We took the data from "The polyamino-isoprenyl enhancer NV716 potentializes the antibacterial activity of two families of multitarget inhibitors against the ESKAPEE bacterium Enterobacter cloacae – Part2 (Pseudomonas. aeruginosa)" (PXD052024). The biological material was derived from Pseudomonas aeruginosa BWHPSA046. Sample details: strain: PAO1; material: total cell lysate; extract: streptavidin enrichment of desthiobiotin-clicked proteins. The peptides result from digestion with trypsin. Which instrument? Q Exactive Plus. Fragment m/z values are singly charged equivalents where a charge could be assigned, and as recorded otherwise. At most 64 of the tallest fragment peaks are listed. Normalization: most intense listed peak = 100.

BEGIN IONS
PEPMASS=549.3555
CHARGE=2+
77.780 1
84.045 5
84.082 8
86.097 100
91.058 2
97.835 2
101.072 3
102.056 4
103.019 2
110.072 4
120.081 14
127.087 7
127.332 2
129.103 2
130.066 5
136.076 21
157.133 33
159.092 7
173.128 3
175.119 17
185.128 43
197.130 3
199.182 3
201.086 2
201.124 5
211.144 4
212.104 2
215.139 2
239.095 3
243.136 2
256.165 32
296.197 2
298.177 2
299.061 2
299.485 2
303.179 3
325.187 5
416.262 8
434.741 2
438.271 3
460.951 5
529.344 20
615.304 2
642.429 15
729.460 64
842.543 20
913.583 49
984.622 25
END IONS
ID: IAALSILLQR (confident)
Molecular formula: C50H92N14O13
Mass error: -0.3 ppm
Backbone bonds with an ion: 9 of 9
Precursor neutral mass: 1096.696 Da
Order not shown by the fragments: none
Labelled peaks:
- 84.045: imm(Q-17)
- 86.097: imm(L/I)
- 101.072: imm(Q)
- 157.133: a2
- 173.128: internal LS-28
- 175.119: y1
- 185.128: b2
- 201.124: internal LS
- 256.165: b3
- 303.179: y2
- 416.262: y3
- 438.271: b5-18
- 529.344: y4
- 642.429: y5
- 729.460: y6
- 842.543: y7
- 913.583: y8
- 984.622: y9